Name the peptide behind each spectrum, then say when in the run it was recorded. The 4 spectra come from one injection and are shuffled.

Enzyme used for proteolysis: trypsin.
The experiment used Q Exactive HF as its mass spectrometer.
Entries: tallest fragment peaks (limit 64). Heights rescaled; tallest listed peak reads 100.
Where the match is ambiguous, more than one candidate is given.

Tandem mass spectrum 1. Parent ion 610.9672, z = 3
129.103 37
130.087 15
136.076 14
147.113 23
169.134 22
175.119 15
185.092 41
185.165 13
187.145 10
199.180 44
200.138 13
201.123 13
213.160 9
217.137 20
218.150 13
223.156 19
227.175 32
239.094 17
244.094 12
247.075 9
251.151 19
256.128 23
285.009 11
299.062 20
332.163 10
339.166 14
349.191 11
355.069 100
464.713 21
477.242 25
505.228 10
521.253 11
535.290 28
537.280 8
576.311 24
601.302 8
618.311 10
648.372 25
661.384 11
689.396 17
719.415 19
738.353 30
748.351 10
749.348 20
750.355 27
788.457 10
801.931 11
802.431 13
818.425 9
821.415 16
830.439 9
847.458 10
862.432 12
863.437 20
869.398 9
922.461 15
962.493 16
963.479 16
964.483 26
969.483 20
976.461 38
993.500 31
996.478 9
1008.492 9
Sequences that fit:
* HIGTQSGGMDQAISVMAK [99%]
Marked peaks:
129.103,y1-H2O
738.353,b8
535.290,y5
648.372,y6
147.113,y1
223.156,a2
719.415,y7
251.151,b2
962.493,y9
130.087,y1-NH3
200.138,y2-H2O
201.123,y2-NH3
218.150,y2
349.191,y3
332.163,y3-NH3
847.458,y8
869.398,b9
830.439,y8-NH3
537.280,b5
Recorded at 37.8 min

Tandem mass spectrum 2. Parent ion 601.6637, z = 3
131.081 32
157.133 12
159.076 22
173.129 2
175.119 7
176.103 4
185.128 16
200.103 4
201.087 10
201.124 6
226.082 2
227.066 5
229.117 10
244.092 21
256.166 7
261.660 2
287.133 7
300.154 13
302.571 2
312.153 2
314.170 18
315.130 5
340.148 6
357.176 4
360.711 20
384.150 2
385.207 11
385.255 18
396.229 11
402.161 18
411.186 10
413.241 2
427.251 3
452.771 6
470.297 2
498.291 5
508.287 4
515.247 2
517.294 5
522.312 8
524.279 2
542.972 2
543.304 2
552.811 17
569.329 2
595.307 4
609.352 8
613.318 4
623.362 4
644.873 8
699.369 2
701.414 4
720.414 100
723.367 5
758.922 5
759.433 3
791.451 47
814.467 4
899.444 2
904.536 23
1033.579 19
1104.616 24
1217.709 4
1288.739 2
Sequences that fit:
* SAQDIALAELAPTHPIR [99%]
Marked peaks:
720.414,y6
791.451,y7
131.081,a2
1104.616,y10
904.536,y8
159.076,b2
244.092,internal QD
360.711,y6(2+)
1033.579,y9
385.255,y3
402.161,b4
314.170,internal LAE
552.811,y10(2+)
185.128,internal IA
300.154,internal DIA
157.133,internal IA-CO
385.207,internal ALAE
396.229,y7(2+)
201.087,internal AE
229.117,internal DI
644.873,y12(2+)
609.352,y11(2+)
522.312,y4
175.119,y1
287.133,b3
256.166,internal ALA
452.771,y8(2+)
201.124,internal DI-CO
758.922,y14(2+)
315.130,internal AQD
517.294,y9(2+)
357.176,internal QDI
200.103,internal AQ
623.362,y5
701.414,y13(2+)
508.287,y9-H2O(2+)
1217.709,y11
427.251,internal LAEL
413.241,internal DIAL
1288.739,y12
261.660,y4(2+)
515.247,b5
384.150,b4-H2O
699.369,b7
899.444,b9
Recorded at 48.4 min

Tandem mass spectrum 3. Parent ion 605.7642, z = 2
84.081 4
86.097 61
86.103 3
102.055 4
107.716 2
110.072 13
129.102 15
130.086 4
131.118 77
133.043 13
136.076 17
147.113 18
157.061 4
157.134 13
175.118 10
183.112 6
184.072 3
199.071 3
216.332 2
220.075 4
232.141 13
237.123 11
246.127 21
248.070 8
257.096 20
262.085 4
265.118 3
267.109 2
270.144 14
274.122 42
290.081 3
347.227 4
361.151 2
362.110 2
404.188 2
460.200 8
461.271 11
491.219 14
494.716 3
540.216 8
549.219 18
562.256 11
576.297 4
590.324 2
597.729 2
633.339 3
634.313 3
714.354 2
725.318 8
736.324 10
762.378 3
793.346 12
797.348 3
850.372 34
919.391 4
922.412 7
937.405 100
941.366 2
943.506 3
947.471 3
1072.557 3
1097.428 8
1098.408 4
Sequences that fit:
* LC(+57.02)SGGC(+57.02)DNTVK [99%]
Marked peaks:
937.405,y9
86.097,imm L/I
274.122,b2
850.372,y8
246.127,a2
147.113,y1
549.219,y10(2+)
129.102,y1-H2O
133.043,imm C(cam)
793.346,y7
461.271,y4
736.324,y6
460.200,y9-H2O(2+)
1097.428,y10
540.216,y10-H2O(2+)
248.070,internal C(+57.02)S
919.391,y9-H2O
347.227,y3
220.075,internal C(+57.02)S-CO
130.086,y1-NH3
84.081,imm K-NH3
576.297,y5
362.110,internal C(+57.02)SGG
361.151,b3
Recorded at 11.5 min

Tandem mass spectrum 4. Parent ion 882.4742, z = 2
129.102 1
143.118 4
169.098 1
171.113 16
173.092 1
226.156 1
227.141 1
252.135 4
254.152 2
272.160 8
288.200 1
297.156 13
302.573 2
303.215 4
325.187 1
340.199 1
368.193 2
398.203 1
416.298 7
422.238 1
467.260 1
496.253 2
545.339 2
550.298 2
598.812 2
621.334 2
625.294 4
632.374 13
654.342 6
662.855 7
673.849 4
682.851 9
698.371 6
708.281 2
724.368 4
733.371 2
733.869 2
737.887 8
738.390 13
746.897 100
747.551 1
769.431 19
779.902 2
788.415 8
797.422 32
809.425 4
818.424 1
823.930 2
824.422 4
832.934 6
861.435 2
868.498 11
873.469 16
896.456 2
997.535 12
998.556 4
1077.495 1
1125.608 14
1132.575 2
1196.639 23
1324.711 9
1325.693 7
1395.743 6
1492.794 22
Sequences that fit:
* VATPAQAQEVHSELRK [99%]
Marked peaks:
746.897,y13(2+)
797.422,y14(2+)
1196.639,y10
1492.794,y13
769.431,y6
873.469,precursor-H2O(2+)
171.113,b2
1125.608,y9
632.374,y5
738.390,y13-NH3(2+)
297.156,internal PAQ
997.535,y8
868.498,y7
1324.711,y11
788.415,y14-H2O(2+)
272.160,b3
737.887,y13-H2O(2+)
662.855,y11(2+)
416.298,y3
1395.743,y12
698.371,y12(2+)
832.934,y15(2+)
654.342,y11-NH3(2+)
824.422,y15-NH3(2+)
143.118,a2
303.215,y2
809.425,b15(2+)
625.294,internal PAQAQE
545.339,y4
550.298,b6-H2O
1132.575,b11
368.193,internal PAQA
496.253,internal PAQAQ
621.334,b7-H2O
823.930,y15-H2O(2+)
598.812,y10(2+)
254.152,b3-H2O
896.456,b9
422.238,b5-H2O
129.102,y1-H2O
398.203,internal TPAQ
173.092,internal AT
169.098,internal PA
Recorded at 20.4 min